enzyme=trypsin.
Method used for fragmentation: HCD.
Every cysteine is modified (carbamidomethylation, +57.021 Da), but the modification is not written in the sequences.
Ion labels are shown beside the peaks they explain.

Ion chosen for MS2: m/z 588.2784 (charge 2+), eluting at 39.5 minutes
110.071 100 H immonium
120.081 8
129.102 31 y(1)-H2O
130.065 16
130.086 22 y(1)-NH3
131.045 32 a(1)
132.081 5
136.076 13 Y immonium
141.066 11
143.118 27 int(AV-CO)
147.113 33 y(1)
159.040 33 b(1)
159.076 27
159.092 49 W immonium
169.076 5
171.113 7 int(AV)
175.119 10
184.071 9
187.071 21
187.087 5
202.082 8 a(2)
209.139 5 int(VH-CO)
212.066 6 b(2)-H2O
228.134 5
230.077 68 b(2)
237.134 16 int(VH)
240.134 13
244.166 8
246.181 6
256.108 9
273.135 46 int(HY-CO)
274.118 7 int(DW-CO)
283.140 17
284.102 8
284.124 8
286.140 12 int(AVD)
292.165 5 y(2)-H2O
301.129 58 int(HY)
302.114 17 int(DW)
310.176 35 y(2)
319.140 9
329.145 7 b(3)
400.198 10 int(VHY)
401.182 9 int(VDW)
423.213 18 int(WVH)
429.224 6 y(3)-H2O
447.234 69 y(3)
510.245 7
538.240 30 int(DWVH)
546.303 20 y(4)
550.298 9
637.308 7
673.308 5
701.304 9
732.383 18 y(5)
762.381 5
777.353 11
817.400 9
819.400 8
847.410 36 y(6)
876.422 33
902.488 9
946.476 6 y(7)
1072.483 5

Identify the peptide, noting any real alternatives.
[+43.0058]-DAVDWVHYK (prob. 99%)

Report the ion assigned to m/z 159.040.
It is b(1) at m/z 159.040: the first residue (D), charge 1+.